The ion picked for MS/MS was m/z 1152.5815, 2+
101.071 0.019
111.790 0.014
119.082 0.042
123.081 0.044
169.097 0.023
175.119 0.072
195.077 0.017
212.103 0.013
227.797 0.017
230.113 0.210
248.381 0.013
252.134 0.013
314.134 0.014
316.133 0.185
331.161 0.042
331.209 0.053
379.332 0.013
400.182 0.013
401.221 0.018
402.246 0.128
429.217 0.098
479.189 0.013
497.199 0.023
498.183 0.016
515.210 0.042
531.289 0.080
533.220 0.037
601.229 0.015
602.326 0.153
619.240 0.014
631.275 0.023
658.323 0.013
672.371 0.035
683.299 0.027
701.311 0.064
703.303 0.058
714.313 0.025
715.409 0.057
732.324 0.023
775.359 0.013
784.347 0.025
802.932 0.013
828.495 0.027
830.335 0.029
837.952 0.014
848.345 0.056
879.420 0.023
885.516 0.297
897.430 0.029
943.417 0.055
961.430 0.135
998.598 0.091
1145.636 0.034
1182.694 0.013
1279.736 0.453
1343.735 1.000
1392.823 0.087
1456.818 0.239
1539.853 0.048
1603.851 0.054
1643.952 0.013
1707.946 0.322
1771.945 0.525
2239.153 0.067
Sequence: TQTSDPAM(ox)LPTM(ox)IGLLAEAGVR
Posterior probability: 0.99
Other possibilities: nothing close
Formula: C97H166N26O34S2 | Theoretical neutral mass: 2303.1501 Da | Share of listed intensity explained: 90% | Species: Homo sapiens | Stretches of unproven order: T1-Q2, S4-D5, P10-T11, G20-V21
Identified fragments:
ion	m/z
y13	1343.735
y17	1771.945
y13-CH4SO	1279.736
y17-CH4SO	1707.946
y9	885.516
y14	1456.818
b2	230.113
internal-PAM(ox)	316.133
y6	602.326
b9	961.430
y4	402.246
internal-PAM(ox)L	429.217
y10	998.598
y14-CH4SO	1392.823
y5	531.289
y1	175.119
b7	701.311
y7	715.409
b8	848.345
b9-H2O	943.417
y15	1603.851
y3	331.209
y15-CH4SO	1539.853
b3	331.161
b5-H2O	515.210
b5	533.220
y13++	672.371
y11	1145.636
b8-H2O	830.335
b9-CH4SO	897.430
b7-H2O	683.299
y8	828.495
b8-CH4SO	784.347
internal-PA	169.097
immonium Q	101.071
y16++	837.952
b3-NH3	314.134
b2-H2O	212.103
b4-H2O	400.182

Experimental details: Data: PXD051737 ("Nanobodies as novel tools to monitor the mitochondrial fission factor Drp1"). Sample species: Homo sapiens. The sample: strain: HEK293; material: cell lysate pull-down (bound fraction); extract: nanotrap immunoprecipitation. Cleavage enzyme: trypsin. The measurements were made on Q Exactive HF. Peaks come from MaxQuant's processed lists, in which most multiply charged fragments are given as 1+.